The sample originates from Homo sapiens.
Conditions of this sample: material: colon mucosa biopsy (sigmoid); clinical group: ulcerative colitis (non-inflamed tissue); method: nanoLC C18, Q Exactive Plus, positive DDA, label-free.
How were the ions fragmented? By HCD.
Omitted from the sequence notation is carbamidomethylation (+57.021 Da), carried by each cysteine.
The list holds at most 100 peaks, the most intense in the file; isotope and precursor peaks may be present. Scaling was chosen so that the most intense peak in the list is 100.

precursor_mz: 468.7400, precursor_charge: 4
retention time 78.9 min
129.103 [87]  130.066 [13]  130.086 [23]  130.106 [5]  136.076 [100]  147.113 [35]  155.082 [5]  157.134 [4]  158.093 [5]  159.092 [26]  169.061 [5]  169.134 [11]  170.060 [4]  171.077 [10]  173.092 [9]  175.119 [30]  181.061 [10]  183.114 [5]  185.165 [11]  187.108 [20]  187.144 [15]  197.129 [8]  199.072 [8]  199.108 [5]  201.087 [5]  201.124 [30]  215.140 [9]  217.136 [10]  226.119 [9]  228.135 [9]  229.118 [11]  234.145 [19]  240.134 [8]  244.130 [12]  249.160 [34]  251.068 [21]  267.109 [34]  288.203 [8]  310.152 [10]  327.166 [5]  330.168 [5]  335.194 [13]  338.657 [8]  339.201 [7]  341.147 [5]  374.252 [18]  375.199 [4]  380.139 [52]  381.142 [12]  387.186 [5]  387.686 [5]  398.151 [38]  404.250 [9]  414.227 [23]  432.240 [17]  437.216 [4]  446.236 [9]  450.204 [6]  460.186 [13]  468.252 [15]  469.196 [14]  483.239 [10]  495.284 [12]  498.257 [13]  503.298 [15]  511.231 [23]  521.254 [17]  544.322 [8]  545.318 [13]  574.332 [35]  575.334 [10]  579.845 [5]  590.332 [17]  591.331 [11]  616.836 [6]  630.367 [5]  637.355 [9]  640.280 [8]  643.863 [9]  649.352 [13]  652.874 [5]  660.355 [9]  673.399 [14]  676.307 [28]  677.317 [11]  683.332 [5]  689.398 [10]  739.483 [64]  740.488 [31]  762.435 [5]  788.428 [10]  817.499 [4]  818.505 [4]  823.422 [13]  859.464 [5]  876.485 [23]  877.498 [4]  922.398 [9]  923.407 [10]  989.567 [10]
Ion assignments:
- y1 +K, 147.113
- y2 +S, 234.145
- y3 +T, 335.194
- y5 +DA, 521.254
- y6 +K, 649.352
- y7 +L, 762.435
- y8 +N, 876.485
- y9 +I, 989.567
- y9^2+, 495.284
- y12^2+ +SGV, 616.836
- b2 +HE, 267.109
- b3 +M, 398.151
- b4 +I, 511.231
- b5 +E, 640.280
- y1-H2O, 129.103
- y1-NH3, 130.086
- y3-H2O^2+, 159.092
- y8-NH3, 859.464
- b3-H2O, 380.139
- a4, 483.239
- SGV-H2O internal, 226.119
- SGV internal, 244.130
- IES internal, 330.168
- IESG internal, 387.186
- y1-H2O 13C, 130.106
- b3-H2O 13C, 381.142
Possible identities:
1. HEMIESGVINLKDATSK (confidence 90%)
Mods: none
Chemical formula: C79H134N22O28S
Mass error: -8.0 ppm
Intensity explained: 34%
Cleavages seen: 12 of 16
From protein: ATP synthase F(1) complex subunit beta, mitochondrial (ATP5F1B, P06576)
Location: 248-264
Taxon: Homo sapiens
Residues the ladder does not order: H1-E2, S6-V8, D13-A14